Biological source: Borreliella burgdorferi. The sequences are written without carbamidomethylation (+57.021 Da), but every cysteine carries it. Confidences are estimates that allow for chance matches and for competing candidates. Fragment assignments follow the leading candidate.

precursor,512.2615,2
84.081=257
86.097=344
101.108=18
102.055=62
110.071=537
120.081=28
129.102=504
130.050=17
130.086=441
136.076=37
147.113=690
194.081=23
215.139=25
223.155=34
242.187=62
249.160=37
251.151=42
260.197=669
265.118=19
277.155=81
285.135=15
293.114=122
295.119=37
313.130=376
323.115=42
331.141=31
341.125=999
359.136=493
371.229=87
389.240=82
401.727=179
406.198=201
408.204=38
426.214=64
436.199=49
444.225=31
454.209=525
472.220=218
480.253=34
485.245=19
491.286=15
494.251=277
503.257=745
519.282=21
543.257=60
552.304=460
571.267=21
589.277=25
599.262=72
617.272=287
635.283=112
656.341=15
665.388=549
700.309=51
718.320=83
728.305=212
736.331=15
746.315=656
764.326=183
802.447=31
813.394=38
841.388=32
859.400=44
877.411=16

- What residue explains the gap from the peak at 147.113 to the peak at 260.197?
  The spacing comes out at 113.084. That corresponds to leucine or isoleucine (L/I), residue mass 113.084.

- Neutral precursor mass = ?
  1022.508 Da, from (m/z − 1.00728) × 2.

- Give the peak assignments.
  y(1) +K (147.113); y(2) +L (260.197); y(5) +EYL (665.388); b(2) +[Acetyl]-NW[Oxidation] (359.136); b(5) +EYL (764.326); b(6) +L (877.411); y(1)-H2O (129.102); y(1)-NH3 (130.086); y(2)-H2O (242.187); b(2)-H2O (341.125); b(5)-H2O (746.315); b(6)-H2O (859.400); a(2) (331.141); a(5) (736.331); p-H2O++ (503.257); internal YL-CO (249.160); internal EY-CO (265.118); internal YL (277.155); internal EY (293.114); internal EYL (406.198); internal EYLL (519.282); K-NH3 immonium (84.081); L/I immonium (86.097); K immonium (101.108); E immonium (102.055); Y immonium (136.076)

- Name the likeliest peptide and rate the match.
  [Acetyl]-NW[Oxidation]EYLLK (prob. 0.98)

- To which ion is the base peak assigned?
  m/z 341.125, ion b(2)-H2O, the first 2 residues (NW), charge 1+ after loss of water.

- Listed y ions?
  y1, y2 and y5.

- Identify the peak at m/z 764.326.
  m/z: 764.326 | Ion: b(5) | Description: the first 5 residues (NWEYL), charge 1+

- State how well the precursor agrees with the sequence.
  Calc. m/z 512.2609, error +1.1 ppm.